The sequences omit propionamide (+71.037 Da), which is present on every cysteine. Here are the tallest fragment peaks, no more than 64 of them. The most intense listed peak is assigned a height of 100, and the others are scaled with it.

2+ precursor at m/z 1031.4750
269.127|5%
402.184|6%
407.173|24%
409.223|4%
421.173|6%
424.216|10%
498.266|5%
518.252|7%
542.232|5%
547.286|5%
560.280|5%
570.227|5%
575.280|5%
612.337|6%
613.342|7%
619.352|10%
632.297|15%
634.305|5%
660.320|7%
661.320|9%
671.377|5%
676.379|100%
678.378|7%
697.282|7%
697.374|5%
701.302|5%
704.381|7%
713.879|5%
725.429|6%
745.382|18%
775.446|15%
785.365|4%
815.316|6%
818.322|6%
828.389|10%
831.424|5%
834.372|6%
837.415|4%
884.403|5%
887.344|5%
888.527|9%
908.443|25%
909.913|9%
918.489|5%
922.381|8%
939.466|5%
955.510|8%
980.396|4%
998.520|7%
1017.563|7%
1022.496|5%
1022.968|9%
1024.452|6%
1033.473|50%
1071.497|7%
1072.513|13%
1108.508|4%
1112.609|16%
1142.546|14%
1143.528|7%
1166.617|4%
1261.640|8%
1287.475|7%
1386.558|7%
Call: WGYYGCDEELVGPLYAR
Posterior probability: 99%
Mods: only the fixed ones
Intensity explained: 36%
Protein match: Contactin-associated protein 1 (CNTNAP1, P78357)
Residues: 20-36
Taxon: Homo sapiens
Specificity: one end was not made by the enzyme
Explained peaks: 409.22 = y3, 619.35 = y5, 676.38 = y6, 775.45 = y7, 888.53 = y8, 1017.56 = y9, 1261.64 = y11, 828.39 = y14^2+, 909.91 = y15^2+, 407.17 = b3, 570.23 = b4, 1287.48 = b10, 1386.56 = b11, 1022.97 = precursor-NH3^2+

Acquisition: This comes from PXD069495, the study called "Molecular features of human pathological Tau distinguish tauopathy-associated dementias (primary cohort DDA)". The sample comes from Homo sapiens. Sample conditions: material: cerebral cortex; clinical group: chronic traumatic encephalopathy; extract: sarkosyl-insoluble fraction. Digestion protease: trypsin. Acquisition instrument: timsTOF Pro.